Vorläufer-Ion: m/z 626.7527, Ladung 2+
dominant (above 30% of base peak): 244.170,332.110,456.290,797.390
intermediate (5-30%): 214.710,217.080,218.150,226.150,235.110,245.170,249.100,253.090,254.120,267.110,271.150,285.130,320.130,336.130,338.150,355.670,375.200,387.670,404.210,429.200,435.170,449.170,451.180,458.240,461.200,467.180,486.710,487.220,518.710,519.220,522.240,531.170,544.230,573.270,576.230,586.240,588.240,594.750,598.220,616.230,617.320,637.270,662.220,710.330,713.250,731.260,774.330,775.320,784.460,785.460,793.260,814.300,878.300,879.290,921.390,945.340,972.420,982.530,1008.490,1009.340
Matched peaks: y(2) = 244.170 | y(3) = 375.200 | y(4) = 522.240 | y(5) = 637.270 | y(6) = 774.330 | y(6)(2+) = 387.670 | y(7) = 921.390 | y(7)(2+) = 461.200 | y(8)(2+) = 518.710 | y(9)(2+) = 576.230 | b(2) = 217.080 | b(3) = 332.110 | b(5) = 616.230 | b(6) = 731.260 | b(7) = 878.300 | b(8) = 1009.340 | y(4)-CH4SO = 458.240 | y(5)-CH4SO = 573.270 | y(6)-CH4SO = 710.330 | y(6)-CH4SO(2+) = 355.670 | y(7)-CH4SO(2+) = 429.200 | y(8)-CH4SO = 972.420 | y(9)-CH4SO(2+) = 544.230 | b(5)-H2O = 598.220 | b(6)-H2O = 713.250 | b(7)-CH4SO = 814.300 | b(8)-CH4SO = 945.340 | a(5) = 588.240 | precursor-CH4SO(2+) = 594.750 | int(HDM[Oxidation]M) = 531.170
Peptide call: TDDFHDM[Oxidation]MPK
Assignment confidence: 0.90
Close rivals: TDDFHDMM[Oxidation]PK (confidence 0.05)
These differ only in where the modification sits.
Precursor mass error: +0.7 ppm
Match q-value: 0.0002
Peptide ends: one end was not made by the enzyme

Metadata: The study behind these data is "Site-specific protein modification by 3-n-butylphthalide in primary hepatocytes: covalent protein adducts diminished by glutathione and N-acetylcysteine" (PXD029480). The sample was taken from Rattus norvegicus. Proteolytic enzyme: trypsin. Acquired on Q Exactive HF-X.